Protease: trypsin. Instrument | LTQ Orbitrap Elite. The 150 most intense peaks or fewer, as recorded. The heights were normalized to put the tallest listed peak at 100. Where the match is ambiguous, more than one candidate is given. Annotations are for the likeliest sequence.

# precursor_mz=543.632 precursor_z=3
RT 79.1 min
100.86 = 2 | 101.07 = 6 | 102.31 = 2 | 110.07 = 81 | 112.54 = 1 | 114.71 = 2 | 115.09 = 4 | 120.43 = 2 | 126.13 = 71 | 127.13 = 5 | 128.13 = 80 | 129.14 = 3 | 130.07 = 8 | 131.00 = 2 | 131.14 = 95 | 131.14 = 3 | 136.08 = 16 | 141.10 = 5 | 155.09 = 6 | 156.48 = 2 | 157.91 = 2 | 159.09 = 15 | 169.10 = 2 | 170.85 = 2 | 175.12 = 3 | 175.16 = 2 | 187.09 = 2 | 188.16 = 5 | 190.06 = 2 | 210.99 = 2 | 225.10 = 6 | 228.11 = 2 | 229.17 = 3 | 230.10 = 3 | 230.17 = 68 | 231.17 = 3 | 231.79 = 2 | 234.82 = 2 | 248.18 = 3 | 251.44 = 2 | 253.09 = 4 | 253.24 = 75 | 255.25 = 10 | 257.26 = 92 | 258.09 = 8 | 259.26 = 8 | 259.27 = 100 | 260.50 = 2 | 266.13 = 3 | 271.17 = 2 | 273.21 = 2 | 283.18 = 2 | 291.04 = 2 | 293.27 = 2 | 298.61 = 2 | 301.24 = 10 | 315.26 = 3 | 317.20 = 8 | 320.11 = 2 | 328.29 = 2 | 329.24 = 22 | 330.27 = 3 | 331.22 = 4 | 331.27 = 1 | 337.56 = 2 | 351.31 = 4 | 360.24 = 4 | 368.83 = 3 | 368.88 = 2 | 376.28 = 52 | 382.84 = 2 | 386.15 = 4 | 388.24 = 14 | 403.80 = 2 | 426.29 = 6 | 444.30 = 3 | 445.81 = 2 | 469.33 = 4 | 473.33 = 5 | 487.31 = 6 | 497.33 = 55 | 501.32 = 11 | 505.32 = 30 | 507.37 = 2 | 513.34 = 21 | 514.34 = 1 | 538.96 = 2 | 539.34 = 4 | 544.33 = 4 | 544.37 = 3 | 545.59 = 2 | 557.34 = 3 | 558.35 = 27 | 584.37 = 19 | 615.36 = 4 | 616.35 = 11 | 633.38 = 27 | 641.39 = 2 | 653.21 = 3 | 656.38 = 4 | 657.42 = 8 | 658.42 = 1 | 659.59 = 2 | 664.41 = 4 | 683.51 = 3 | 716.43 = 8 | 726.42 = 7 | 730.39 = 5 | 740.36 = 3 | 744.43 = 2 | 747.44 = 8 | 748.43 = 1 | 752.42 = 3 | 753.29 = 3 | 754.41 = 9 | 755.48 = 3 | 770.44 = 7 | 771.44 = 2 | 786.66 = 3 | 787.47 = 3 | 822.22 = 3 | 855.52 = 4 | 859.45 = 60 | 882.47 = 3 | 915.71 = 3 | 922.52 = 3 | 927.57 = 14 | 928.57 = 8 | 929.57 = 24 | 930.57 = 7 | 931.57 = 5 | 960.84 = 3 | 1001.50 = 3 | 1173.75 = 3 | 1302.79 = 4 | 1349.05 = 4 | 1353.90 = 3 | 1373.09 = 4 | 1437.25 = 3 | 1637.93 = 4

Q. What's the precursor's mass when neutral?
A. From (m/z − 1.00728) × 3 we get 1627.874 Da.

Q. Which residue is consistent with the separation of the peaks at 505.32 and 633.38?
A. The separation is 128.06, consistent with glutamine (Q) at residue mass 128.06.

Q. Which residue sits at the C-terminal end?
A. K (lysine).

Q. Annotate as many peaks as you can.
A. 101.07: Q immonium | 110.07: H immonium | 126.13: tag reporter | 127.13: tag reporter | 128.13: tag reporter | 129.14: tag reporter | 131.14: tag reporter | 131.14: tag reporter | 159.09: W immonium | 230.17: tag ion | 231.17: tag ion+i | 317.20: b1 | 360.24: a2 | 376.28: y1 | 388.24: b2 | 473.33: a3 | 487.31: y2-H2O | 501.32: b3 | 505.32: y2 | 558.35: b4 | 615.36: y3-H2O | 616.35: y3-NH3 | 633.38: y3 | 752.42: y4-H2O | 770.44: y4 | 771.44: y4+i | 859.45: b6

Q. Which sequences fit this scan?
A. {"(tmt)-SALGWDHQEK(tmt)": "almost certain"}
Apparently also in the isolation window: (tmt)-VPAPC(cam)QYAHK(tmt), charge 3, m/z 543.64; its peaks: 426.29: b2 | 497.33: b3 | 513.34: y2 | 584.37: y3 | 747.44: y4 | 754.41: b5 | 882.47: b6